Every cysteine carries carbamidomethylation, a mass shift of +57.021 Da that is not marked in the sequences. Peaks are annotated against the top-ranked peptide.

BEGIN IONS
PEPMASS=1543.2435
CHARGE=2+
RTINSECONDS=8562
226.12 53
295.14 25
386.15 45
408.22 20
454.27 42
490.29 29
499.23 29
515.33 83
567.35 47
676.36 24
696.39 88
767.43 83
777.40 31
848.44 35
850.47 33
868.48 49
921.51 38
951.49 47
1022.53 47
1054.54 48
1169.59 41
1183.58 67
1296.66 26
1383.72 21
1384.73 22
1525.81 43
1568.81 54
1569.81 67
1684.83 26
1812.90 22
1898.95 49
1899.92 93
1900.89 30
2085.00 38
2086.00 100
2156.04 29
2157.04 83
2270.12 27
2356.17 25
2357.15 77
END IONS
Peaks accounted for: y4 at 515.33; y8 at 951.49; y9 +A at 1022.53; y10 +F at 1169.59; y12 +TL at 1383.72; y14 +GQ at 1568.81; y17 +SQD at 1898.95; y18 +W at 2085.00; y19 +A at 2156.04; y21 +SL at 2356.17; int(PQC) at 386.15; int(PQCI) at 499.23; y12 13C at 1384.73; y14 13C at 1569.81
Ranking:
- GSSPQCISLAWSQDGQTLFAGYTDNIIR	very likely, 90%
Molecular formula: C134H205N37O45S; Intensity explained: 32%; Backbone bonds with an ion: 10 of 27; From protein: Small ribosomal subunit protein RACK1 (rack-1, Q21215); Position in protein: 288-315; Organism: Caenorhabditis elegans; Neutral mass: 3084.472 Da

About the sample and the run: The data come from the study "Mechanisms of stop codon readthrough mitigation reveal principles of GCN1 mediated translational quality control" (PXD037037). Species in the dataset: Caenorhabditis elegans and Homo sapiens. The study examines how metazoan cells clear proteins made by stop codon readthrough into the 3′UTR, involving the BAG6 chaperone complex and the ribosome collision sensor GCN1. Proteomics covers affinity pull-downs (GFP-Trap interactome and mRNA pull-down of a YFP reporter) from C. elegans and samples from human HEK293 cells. The digesting enzyme was trypsin. MS2 spectra: HCD, acquired on Q Exactive HF.